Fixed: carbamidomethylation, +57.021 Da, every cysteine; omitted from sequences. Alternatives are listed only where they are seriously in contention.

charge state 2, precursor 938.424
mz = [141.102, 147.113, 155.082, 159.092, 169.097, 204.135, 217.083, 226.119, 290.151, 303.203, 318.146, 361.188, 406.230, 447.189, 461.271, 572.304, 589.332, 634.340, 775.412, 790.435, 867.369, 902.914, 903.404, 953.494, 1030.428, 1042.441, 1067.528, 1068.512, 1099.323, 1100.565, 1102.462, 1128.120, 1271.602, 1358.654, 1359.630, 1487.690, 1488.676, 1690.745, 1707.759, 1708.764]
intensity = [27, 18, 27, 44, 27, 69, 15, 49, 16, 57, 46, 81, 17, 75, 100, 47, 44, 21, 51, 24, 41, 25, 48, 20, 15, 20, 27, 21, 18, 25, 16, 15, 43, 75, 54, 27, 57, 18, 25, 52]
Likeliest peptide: APGYESGFEYWQGTVGK
Confidence in the match: 90%
Modified residues: none | Elemental formula: C87H118N20O27 | Monoisotopic mass: 1874.8475 Da | Bond coverage: 12 of 16 | Protein: Uncharacterized protein (Bd2534, Q6MK76) | Protein positions: 225-241 | Protein's organism: Bdellovibrio bacteriovorus | Precursor neutral mass: 1874.833 Da | Residues whose order the peaks leave open: E5-S6, G7-F8, E9-Y10, G13-T14
Peak identities:
461.271	y5
447.189	PGYE internal
204.135	y2
303.203	y3
1708.764	y15 13C
775.412	y7
226.119	b3
572.304	y6-NH3
318.146	PGY internal
589.332	y6
159.092	imm. W
1271.602	y11
141.102	a2
169.097	b2
1067.528	y9
1487.690	y13
155.082	PG internal
1707.759	y15
902.914	y16++
1690.745	y15-NH3
147.113	y1
217.083	ES internal

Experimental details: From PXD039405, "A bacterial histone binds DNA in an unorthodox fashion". Sample details: organism: Bdellovibrio bacteriovorus; material: cells; extract: whole cell extract; method: Q Exactive, HCD, 120 min gradient. Enzymatic digestion was performed using trypsin. Peptides were fragmented with HCD.